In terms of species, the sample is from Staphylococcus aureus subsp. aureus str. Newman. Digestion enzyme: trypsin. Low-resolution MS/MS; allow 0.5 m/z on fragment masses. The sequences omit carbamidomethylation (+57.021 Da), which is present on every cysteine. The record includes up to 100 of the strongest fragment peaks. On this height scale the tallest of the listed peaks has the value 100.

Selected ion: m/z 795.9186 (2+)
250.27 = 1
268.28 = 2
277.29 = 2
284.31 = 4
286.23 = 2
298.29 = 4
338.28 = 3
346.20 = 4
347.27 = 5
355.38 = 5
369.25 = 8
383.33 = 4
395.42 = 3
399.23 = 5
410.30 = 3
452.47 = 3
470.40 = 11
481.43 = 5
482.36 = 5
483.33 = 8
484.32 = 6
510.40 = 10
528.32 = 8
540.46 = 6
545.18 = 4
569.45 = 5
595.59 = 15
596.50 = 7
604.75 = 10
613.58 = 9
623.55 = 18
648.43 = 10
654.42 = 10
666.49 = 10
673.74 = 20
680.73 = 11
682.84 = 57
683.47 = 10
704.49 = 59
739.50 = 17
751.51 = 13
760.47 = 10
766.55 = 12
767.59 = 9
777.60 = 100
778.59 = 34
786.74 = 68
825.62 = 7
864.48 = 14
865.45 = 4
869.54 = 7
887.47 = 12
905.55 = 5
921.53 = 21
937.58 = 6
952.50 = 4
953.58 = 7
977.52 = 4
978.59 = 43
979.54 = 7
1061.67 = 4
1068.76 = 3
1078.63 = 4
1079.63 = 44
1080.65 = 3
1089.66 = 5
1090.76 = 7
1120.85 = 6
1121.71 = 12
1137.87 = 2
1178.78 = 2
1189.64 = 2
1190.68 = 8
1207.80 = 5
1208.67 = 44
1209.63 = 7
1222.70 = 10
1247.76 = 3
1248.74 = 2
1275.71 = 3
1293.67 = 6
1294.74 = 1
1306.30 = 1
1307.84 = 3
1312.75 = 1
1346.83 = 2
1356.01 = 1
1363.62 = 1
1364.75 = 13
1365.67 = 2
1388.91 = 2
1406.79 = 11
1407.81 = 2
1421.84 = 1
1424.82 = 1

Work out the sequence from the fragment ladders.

The uncharged mass of the precursor at m/z 795.9186 (2+) is 1589.823 Da.

y series read C-terminus first; origin at water plus a proton (19.018):
y ion 298.29: +279.27 = an open gap
y ion 369.25: +70.96 = A
y ion 470.40: +101.15 = T
y ion 704.49: +234.09 = a gap that could be A + Y, or F + S, or H + P, or M(+15.99) + S
y ion 864.48: +159.99 = C(+57.02)
y ion 921.53: +57.05 = G
y ion 978.59: +57.06 = G
y ion 1079.63: +101.04 = T
y ion 1208.67: +129.04 = E
y ion 1307.84: +99.17 = V
y ion 1364.75: +56.91 = G
Last y -> MH+ (whole peptide): 226.08 = a gap that could be E + P, or L/I + L/I

b ions in order from the N-terminus, measured from a proton (1.007):
b ion 284.31: +283.30 = a gap that could be P + W
b ion 383.33: +99.02 = V
b ion 613.58: +230.25 = a gap that could be D + D, or E + T, or M + V
b ion 887.47: +273.89 = a gap that could be C(+57.02) + N, or H + H
b ion 1121.71: +234.24 = a gap that could be A + Y, or F + S, or H + P, or M(+15.99) + S
b ion 1222.70: +100.99 = T
b ion 1293.67: +70.97 = A
b ion 1406.79: +113.12 = L/I
Gap between the last b ion and the whole peptide (MH+, less water): 166.03 = an open gap

These steps get as far as [226.08]GVETGGC[234.24]TAL[166.03], leaving the gaps open. L = Leu or Ile.

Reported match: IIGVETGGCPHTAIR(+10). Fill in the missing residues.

Gap 226.08 -> II (226.168)
Gap 234.24 -> PH (234.112)
Gap 166.03 -> R(+10) (166.109)
Peptide mass: 1589.822 Da (calculated).

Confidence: 0.99
Peak annotations: precursor-H2O^2 786.74 | y(6) 704.49 | y(13)^2 682.84 | y(11) 1208.67 | y(10) 1079.63 | y(9) 978.59 | y(8) 921.53 | y(14)^2 739.50 | y(7) 864.48 | y(13) 1364.75 | b(11) 1121.71 | b(9) 887.47 | y(4) 470.40 | b(14) 1406.79 | y(11)^2 604.75 | b(12) 1222.70 | y(12)^2 654.42 | b(6) 613.58 | y(3) 369.25 | y(11)-H2O 1190.68 | b(9)-H2O 869.54 | y(9) M+1 979.54 | y(11) M+1 1209.63 | b(13) 1293.67 | y(10)^2 540.46 | a(4) 355.38 | b(4) 383.33 | y(7) M+1 865.45 | y(2) 298.29 | y(10)-H2O 1061.67 | b(3) 284.31 | y(10) M+1 1080.65 | y(12) 1307.84 | b(13)-H2O 1275.71 | b(14) M+1 1407.81 | b(14)-H2O 1388.91 | y(13) M+1 1365.67 | b(13) M+1 1294.74